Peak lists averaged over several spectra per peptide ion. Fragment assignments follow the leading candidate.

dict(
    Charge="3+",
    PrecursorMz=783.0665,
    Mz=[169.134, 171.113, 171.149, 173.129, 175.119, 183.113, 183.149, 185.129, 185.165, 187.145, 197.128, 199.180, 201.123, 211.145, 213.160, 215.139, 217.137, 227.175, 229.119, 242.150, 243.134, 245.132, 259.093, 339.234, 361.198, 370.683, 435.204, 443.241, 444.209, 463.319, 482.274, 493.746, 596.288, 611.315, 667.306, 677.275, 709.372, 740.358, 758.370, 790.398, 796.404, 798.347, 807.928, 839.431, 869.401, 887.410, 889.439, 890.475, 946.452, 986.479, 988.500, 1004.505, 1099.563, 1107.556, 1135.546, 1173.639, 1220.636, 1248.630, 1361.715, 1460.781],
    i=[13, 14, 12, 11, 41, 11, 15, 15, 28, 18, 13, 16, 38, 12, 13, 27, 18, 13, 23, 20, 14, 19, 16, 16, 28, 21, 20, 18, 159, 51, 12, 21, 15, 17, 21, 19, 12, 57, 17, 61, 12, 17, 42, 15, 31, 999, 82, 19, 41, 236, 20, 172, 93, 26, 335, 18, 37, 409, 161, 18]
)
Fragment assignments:
internal TV-CO 173.129
internal TV-H2O 183.113
internal PL-CO 183.149
internal IV-CO 185.165
a2 197.128
internal LI-CO 199.180
internal TV 201.123
internal PL 211.145
internal IV 213.160
internal ML-CO 217.137
internal LI 227.175
internal IN(+0.98) 229.119
internal ML 245.132
y2-H2O 259.093
y7-H2O^2 435.204
y7^2 444.209
internal PLRD 482.274
y8^2 493.746
internal PLRDE 611.315
y5 677.275
internal PLRDEE 740.358
y7-H2O 869.401
y7 887.410
y8 986.479
b9 1004.505
y9 1099.563
a10 1107.556
b10 1135.546
a11 1220.636
b11 1248.630
b12 1361.715
b13 1460.781
Best match: Q(-17.03)LIN(+0.98)TVHVDMLIVPLRDEEE (prob. 0.90)
Molecular formula: C103H167N25O35S | Calculated mass: 2346.1777 Da | Backbone bonds with an ion: 6 of 19 | Protein: Universal stress protein A (uspA, P0AED0) | Taxon: Escherichia coli

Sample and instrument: The specimen is from Escherichia coli. Fragmentation by HCD.